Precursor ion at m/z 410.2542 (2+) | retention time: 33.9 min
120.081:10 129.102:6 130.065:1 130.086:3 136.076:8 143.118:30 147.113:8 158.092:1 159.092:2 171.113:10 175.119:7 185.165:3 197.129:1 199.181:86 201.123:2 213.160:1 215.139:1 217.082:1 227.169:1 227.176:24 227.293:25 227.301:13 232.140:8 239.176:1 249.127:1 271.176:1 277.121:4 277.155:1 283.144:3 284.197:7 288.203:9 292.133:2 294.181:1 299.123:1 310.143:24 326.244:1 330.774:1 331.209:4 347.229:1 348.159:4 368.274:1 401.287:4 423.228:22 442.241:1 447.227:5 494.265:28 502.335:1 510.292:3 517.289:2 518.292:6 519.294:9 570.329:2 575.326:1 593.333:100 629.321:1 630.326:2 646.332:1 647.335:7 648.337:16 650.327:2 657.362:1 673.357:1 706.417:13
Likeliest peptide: LIVALM(diox)K
Estimated probability: 0.90
PTMs: dioxidation on M6
Calculated monoisotopic mass: 818.4936 Da
Mass error: +0.3 ppm
Intensity explained: 69%
Bond coverage: 6 of 6
Ions assigned: 129.10: y_1-H2O | 130.09: y_1-NH3 | 143.12: internal VA-CO | 147.11: y_1 | 171.11: internal VA | 185.17: internal IV-CO | 199.18: a_2 | 213.16: internal IV | 227.18: b_2 | 249.13: internal LM(diox)-CO | 277.12: internal LM(diox) | 284.20: internal IVA | 292.13: y_2-H2O | 310.14: y_2 | 326.24: b_3 | 348.16: internal ALM(diox) | 423.23: y_3 | 447.23: internal VALM(diox) | 494.27: y_4 | 593.33: y_5 | 706.42: y_6

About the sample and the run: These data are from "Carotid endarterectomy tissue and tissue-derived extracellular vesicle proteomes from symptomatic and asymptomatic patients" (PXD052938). The sample was obtained from Homo sapiens. Tissue was pulverised and extracted in RIPA buffer. EVs were isolated by collagenase digestion, size exclusion chromatography and density gradient ultracentrifugation. Digestion used the PreOmics iST kit (Lys-C/trypsin). Label-free LC-MS/MS was run on an Orbitrap Exploris 480. The proteins underwent trypsin digestion. The fragmentation method was HCD, and the measurements were made on Orbitrap Exploris 480.